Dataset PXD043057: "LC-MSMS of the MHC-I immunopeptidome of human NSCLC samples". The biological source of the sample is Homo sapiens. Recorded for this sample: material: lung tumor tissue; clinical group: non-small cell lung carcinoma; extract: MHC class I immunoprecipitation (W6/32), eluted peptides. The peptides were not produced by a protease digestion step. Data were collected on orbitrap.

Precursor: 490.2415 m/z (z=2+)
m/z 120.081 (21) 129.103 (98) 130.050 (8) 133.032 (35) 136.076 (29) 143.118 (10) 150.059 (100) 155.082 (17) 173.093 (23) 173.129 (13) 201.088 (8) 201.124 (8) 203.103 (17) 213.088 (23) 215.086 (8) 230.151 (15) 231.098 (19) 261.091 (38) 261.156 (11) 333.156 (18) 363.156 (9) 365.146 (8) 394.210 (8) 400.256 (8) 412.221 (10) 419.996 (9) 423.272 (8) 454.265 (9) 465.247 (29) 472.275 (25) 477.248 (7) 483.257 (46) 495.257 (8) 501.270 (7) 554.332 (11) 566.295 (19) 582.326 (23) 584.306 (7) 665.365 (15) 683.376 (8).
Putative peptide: EATKAVTEM
Assignment confidence: 0.90
Next best: none found
Modifications: none | Chemical formula: C40H70N10O16S | Precursor mass error: -0.8 ppm | Matched intensity: 34% | Cleavages seen: 3 of 8 | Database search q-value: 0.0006
Peak identities:
m/z 120.081 (21) [?] 129.103 (98) [?] 130.050 (8) [?] 133.032 (35) [?] 136.076 (29) [?] 143.118 (10) [?] 150.059 (100) [y1] 155.082 (17) [?] 173.093 (23) [a2] 173.129 (13) [?] 201.088 (8) [b2] 201.124 (8) [?] 203.103 (17) [?] 213.088 (23) [?] 215.086 (8) [?] 230.151 (15) [?] 231.098 (19) [?] 261.091 (38) [y2-H2O] 261.156 (11) [?] 333.156 (18) [?] 363.156 (9) [?] 365.146 (8) [?] 394.210 (8) [?] 400.256 (8) [int(TKAV)] 412.221 (10) [b4-H2O] 419.996 (9) [?] 423.272 (8) [?] 454.265 (9) [?] 465.247 (29) [?] 472.275 (25) [?] 477.248 (7) [?] 483.257 (46) [b5-H2O] 495.257 (8) [?] 501.270 (7) [b5] 554.332 (11) [?] 566.295 (19) [?] 582.326 (23) [b6-H2O] 584.306 (7) [?] 665.365 (15) [?] 683.376 (8) [b7-H2O].